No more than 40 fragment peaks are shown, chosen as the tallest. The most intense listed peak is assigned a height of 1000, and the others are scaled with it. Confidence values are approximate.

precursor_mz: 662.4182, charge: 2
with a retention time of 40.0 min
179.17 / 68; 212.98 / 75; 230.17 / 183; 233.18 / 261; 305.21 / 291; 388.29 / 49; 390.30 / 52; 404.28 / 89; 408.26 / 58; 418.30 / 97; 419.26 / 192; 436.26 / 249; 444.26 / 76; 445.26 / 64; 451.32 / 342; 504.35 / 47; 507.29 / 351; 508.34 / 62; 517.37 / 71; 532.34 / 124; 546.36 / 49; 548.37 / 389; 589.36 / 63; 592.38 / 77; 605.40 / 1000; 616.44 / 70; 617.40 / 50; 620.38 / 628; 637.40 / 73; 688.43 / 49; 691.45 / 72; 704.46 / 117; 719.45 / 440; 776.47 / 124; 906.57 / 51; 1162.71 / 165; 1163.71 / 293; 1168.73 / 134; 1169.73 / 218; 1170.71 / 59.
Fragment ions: [(451.32, "y1 +K[+304.2071]"), (508.34, "y2 +G"), (605.40, "y3 +P"), (704.46, "y4 +V"), (436.26, "b1 +[+304.2071]-M"), (507.29, "b2 +A"), (620.38, "b3 +L"), (719.45, "b4 +V"), (408.26, "a1"), (592.38, "a3"), (691.45, "a4"), (305.21, "tag ion")]
Match: [+304.2071]-MALVPGK[+304.2071]
Confidence: 99%
Not ruled out: none
Chemical formula: C48[13C]14H108N10[15N]4O14S
Matched intensity: 53%
Source protein: Leucine--tRNA ligase, mitochondrial (LARS2, Q15031)
Residues: 333-339
Neutral mass: 1322.822 Da

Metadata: Source species: Homo sapiens. Recorded for this sample: material: cells; health: childhood B cell precursor acute lymphoblastic leukemia; extract: soluble protein after heat treatment; fraction: 56. Cleaved with trypsin. Fragment spectra were generated by HCD and measured on Q Exactive HF.